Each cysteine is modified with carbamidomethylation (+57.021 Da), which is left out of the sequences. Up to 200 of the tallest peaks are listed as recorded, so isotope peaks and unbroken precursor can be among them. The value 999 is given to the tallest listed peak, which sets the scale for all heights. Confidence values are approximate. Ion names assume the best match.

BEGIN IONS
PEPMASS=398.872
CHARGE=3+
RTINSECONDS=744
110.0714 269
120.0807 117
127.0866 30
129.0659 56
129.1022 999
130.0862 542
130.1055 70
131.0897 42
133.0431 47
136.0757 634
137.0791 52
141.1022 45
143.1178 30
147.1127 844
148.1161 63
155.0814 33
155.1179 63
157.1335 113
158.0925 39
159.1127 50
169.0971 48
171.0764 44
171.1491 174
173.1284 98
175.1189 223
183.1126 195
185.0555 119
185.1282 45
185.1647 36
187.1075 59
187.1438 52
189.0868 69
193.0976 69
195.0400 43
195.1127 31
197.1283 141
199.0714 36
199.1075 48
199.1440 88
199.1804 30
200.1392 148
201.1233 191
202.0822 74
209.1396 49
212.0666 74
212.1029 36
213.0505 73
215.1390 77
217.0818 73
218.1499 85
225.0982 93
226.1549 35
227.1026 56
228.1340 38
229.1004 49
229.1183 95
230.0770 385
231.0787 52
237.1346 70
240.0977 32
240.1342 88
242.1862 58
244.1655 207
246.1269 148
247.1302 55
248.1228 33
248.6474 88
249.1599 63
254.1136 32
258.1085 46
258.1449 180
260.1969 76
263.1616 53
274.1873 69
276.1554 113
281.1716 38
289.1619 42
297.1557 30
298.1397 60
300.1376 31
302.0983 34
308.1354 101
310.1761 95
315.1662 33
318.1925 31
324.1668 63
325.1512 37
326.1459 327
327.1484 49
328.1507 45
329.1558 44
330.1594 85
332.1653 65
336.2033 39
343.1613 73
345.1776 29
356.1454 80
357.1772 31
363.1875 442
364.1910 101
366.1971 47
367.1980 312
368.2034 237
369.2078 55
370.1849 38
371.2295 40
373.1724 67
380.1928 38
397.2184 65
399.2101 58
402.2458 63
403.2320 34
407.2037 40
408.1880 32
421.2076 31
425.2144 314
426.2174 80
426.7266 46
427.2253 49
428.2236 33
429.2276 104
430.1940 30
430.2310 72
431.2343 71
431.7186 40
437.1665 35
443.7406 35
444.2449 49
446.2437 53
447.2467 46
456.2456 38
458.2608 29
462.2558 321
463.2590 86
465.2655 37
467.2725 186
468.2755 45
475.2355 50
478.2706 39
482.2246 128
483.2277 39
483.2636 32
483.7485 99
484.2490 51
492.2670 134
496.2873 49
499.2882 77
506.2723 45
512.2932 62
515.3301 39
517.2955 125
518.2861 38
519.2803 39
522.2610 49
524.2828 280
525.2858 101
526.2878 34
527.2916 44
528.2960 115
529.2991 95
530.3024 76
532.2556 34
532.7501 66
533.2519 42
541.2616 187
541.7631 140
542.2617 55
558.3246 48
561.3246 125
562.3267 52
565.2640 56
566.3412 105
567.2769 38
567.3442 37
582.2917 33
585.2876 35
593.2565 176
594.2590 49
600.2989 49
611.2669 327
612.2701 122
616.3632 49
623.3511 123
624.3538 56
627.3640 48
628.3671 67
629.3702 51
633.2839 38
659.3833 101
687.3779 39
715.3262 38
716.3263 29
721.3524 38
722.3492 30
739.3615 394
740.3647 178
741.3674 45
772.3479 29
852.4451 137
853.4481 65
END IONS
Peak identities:
y1 +K 147.1127
y2 +Y 310.1761
y3 +G 367.1980
y4 +D 482.2246
y5 +E 611.2669
y6 +K 739.3615
y6++ 370.1849
y7 +L 852.4451
y7++ 426.7266
y8++ +N 483.7485
y9++ +D 541.2616
b2 +LD 229.1183
b3 +N 343.1613
b4 +L 456.2456
y1-H2O 129.1022
y1-NH3 130.0862
y5-H2O 593.2565
y6-H2O 721.3524
y8-NH3++ 475.2355
y9-H2O++ 532.2556
y9-NH3++ 532.7501
b3-H2O 325.1512
a2 201.1233
a3 315.1662
internal-EDG 302.0983
internal-LKE 371.2295
internal-KED 373.1724
internal-KEDG 430.1940
immonium Y 136.0757
y1-H2O iso1 130.1055
y1-NH3 iso1 131.0897
immonium Y iso1 137.0791
y1 iso1 148.1161
y7++ iso1 427.2253
y4 iso1 483.2277
y8++ iso1 484.2490
y9-NH3++ iso1 533.2519
y9++ iso1 541.7631
y9++ iso2 542.2617
y5-H2O iso1 594.2590
y5 iso1 612.2701
y6-H2O iso1 722.3492
y6 iso1 740.3647
y6 iso2 741.3674
y7 iso1 853.4481
Sequence: LDNLKEDGYK [very strong, 99%]
Monoisotopic mass: 1193.5928 Da; Backbone bonds with an ion: 9 of 9; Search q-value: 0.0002; Measured neutral mass: 1193.594 Da; Stretches of unproven order: none

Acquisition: enzyme=trypsin. Acquisition: HCD on Orbitrap Fusion.